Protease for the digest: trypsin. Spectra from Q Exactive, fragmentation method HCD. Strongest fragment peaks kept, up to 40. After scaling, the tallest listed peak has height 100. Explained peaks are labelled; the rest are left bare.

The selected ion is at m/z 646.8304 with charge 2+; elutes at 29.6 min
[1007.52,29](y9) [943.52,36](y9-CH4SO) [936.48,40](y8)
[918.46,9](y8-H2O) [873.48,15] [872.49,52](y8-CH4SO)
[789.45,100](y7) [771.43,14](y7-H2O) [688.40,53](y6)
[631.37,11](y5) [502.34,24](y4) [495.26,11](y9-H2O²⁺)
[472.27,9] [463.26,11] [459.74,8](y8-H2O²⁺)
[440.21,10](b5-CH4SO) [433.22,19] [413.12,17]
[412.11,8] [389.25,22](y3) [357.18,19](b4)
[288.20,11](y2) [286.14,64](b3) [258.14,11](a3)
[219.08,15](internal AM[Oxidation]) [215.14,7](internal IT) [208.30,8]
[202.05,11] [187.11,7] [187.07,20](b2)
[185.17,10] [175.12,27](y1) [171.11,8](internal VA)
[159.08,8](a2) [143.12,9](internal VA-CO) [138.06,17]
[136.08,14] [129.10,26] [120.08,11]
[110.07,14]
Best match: ADVAM[Oxidation]TGEITLR - 0.99
Formula: C53H93N15O20S; Theoretical neutral mass: 1291.6442 Da; Precursor error: +1.6 ppm; Explained intensity: 76%; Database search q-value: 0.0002; Measured neutral mass: 1291.646 Da; Residues the ladder does not order: A1-D2